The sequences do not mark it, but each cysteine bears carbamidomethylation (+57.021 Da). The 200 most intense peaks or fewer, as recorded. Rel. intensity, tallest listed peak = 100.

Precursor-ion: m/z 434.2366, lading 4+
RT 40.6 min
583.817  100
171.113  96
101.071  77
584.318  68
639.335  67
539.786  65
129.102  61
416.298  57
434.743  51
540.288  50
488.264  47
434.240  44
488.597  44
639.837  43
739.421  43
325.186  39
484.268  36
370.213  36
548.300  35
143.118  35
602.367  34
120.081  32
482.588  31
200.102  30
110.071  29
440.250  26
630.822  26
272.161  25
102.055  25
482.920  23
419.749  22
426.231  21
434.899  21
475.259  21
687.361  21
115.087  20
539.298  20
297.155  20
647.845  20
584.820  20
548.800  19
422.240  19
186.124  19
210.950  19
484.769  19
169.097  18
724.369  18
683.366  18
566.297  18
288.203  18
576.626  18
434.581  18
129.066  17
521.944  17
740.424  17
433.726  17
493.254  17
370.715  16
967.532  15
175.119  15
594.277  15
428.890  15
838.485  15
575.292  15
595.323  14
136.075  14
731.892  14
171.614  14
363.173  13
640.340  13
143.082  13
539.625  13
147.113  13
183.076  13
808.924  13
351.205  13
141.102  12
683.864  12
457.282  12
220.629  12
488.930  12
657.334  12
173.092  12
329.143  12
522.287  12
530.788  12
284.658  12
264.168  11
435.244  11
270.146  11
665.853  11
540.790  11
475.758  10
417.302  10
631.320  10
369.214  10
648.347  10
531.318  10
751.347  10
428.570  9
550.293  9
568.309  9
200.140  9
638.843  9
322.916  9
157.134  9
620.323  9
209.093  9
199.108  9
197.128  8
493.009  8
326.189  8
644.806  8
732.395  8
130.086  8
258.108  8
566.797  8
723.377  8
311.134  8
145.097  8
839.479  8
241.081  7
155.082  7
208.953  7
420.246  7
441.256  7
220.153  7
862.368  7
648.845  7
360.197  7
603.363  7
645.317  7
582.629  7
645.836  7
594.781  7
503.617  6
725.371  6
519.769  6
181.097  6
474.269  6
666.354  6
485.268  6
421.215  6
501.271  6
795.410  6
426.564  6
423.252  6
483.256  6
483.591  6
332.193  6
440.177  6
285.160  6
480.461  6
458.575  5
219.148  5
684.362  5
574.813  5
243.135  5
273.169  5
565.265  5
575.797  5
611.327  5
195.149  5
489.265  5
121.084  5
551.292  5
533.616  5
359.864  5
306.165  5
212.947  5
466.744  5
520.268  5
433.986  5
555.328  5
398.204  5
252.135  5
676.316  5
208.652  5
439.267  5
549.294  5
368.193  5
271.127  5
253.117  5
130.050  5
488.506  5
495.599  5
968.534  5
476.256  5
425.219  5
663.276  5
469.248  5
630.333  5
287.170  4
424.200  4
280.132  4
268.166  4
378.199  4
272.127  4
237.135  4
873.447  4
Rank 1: VATPAQAQEVHADLRK
Match confidence: 0.99
PTMs: none | Formula: C74H124N24O24 | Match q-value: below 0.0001 | Order not shown by the fragments: V1-A2, A12-D13, L14-R15
Peak identities: 101.071 = immonium Q, 102.055 = immonium E, 110.071 = immonium H, 129.102 = y1-H2O, 130.086 = y1-NH3, 141.102 = internal-PA-CO, 143.118 = a2, 145.097 = internal-AT-CO, 147.113 = y1, 155.082 = internal-AT-H2O, 169.097 = internal-PA, 171.113 = b2, 173.092 = internal-AT, 181.097 = internal-TP-H2O, 199.108 = internal-TP, 200.102 = internal-AQ, 200.140 = y3-NH3 2+, 208.652 = y3 2+, 237.135 = internal-VH, 252.135 = internal-ATP-H2O, 258.108 = internal-QE, 270.146 = internal-ATP, 272.161 = b3, 297.155 = internal-PAQ, 311.134 = internal-AQE-H2O, 329.143 = internal-AQE, 351.205 = b4-H2O, 368.193 = internal-PAQA, 369.214 = b4, 370.213 = y6 2+, 370.715 = y6 2+ 13C, 398.204 = internal-TPAQ, 416.298 = y3, 417.302 = y3 13C, 419.749 = y7 2+, 422.240 = b5-H2O, 434.240 = prec 4+, 440.250 = b5, 441.256 = b5 13C, 475.259 = y8-H2O 2+, 475.758 = y8-H2O 2+ 13C, 476.256 = y8-H2O 2+ 13C2, 484.268 = y8 2+, 484.769 = y8 2+ 13C, 485.268 = y8 2+ 13C2, 488.264 = y13 3+, 488.597 = y13 3+ 13C, 488.930 = y13 3+ 13C2, 489.265 = y13 3+ 13C3, 521.944 = y14 3+, 539.298 = y9-H2O 2+, 539.786 = y9-NH3 2+, 540.288 = y9-NH3 2+ 13C, 540.790 = y9-NH3 2+ 13C2, 548.300 = y9 2+, 548.800 = y9 2+ 13C, 550.293 = b6-H2O, 551.292 = b6-H2O 13C, 568.309 = b6, 574.813 = y10-H2O 2+, 583.817 = y10 2+, 584.318 = y10 2+ 13C, 584.820 = y10 2+ 13C2, 602.367 = y5, 638.843 = y11-H2O 2+, 647.845 = y11 2+, 648.347 = y11 2+ 13C, 648.845 = y11 2+ 13C2, 683.366 = y12 2+, 683.864 = y12 2+ 13C, 684.362 = y12 2+ 13C2, 723.377 = y13-NH3 2+, 731.892 = y13 2+, 732.395 = y13 2+ 13C, 739.421 = y6, 740.424 = y6 13C, 808.924 = y15-H2O 2+, 838.485 = y7, 967.532 = y8, 968.534 = y8 13C

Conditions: Sample details: material: tempeh; extract: SDS lysate, S-Trap tryptic peptides. The proteins were cleaved with trypsin. Instrument = Orbitrap Exploris 480; fragmentation = HCD.